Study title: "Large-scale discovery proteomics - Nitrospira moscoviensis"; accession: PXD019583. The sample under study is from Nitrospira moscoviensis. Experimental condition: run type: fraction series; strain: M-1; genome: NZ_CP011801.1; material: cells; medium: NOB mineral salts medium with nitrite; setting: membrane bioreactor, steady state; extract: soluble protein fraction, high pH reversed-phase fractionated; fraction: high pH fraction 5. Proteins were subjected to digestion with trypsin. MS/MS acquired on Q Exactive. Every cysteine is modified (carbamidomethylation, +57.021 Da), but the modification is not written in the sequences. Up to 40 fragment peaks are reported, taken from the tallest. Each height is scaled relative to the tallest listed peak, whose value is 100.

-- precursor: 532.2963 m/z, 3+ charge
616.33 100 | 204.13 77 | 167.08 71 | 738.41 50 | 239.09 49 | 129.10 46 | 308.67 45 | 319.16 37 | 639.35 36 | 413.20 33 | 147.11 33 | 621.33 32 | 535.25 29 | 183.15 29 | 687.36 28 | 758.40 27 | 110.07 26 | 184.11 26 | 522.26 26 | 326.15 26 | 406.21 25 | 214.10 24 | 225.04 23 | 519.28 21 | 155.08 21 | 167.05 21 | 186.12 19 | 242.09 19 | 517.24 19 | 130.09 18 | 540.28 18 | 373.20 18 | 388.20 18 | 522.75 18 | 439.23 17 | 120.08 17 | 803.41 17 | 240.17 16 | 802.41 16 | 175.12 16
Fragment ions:
| m/z | ion |
|---|---|
| 110.07 | imm(H) |
| 129.10 | y1-18 |
| 130.09 | y1-17 |
| 147.11 | y1 |
| 186.12 | y2-18 |
| 204.13 | y2 |
| 308.67 | y6^2 |
| 319.16 | y3 |
| 326.15 | b3 |
| 413.20 | int. PSLD |
| 439.23 | b4 |
| 519.28 | y5 |
| 522.26 | b5-18 |
| 540.28 | b5 |
| 616.33 | y6 |
| 621.33 | b6-18 |
| 639.35 | b6 |
| 687.36 | y7 |
| 738.41 | b7 |
| 758.40 | y8 |
Candidates:
1. TSHITVVVAAPSLDGK	secure, 99%
Calculated monoisotopic mass: 1593.8726 Da; Precursor mass error: -3.5 ppm; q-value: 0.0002; Species: Nitrospira moscoviensis; Stretches of unproven order: T1-H3, S12-L13